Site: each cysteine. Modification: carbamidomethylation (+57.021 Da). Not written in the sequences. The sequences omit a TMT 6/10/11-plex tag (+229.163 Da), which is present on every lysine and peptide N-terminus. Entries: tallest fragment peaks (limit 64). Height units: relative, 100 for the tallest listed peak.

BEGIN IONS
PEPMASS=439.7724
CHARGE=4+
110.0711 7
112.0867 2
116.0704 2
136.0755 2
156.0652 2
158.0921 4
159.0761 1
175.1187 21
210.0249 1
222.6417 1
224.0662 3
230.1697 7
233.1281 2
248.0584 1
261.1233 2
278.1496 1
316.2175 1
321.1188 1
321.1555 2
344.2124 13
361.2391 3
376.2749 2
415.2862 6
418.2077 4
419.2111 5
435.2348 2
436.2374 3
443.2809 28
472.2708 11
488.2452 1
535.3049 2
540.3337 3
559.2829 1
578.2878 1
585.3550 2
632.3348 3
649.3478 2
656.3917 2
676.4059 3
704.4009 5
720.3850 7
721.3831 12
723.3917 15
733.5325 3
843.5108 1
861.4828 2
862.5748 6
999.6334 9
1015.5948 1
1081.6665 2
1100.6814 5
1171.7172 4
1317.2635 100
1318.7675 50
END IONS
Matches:
  NQIATHEKK	very strong
Modifications: only the fixed ones
Mass error: -0.4 ppm
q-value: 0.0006
Protein: Transport and Golgi organization protein 1 homolog (MIA3, Q5JRA6)
Protein positions: 1589-1597
Observed mass: 1755.060 Da
Peaks accounted for: 110.07 (H immonium); 230.17 (cleaved tag); 316.22 (a1); 344.21 (b1); 376.27 (y1); 472.27 (b2); 585.36 (b3); 656.39 (b4); 733.53 (y2); 862.57 (y3); 999.63 (y4); 1100.68 (y5); 1171.72 (y6)

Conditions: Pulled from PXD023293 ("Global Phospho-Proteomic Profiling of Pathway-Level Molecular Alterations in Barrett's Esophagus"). Material from Homo sapiens was analysed. Recorded for this sample: material: esophageal biopsy; multiplexed: Barrett's esophagus, paired adjacent normal and non-Barrett's control biopsies. The sample was digested using trypsin. Acquisition instrument: Q Exactive HF-X. These are deconvoluted peaks, so an ion of higher charge, the precursor included, can appear at its 1+ m/z.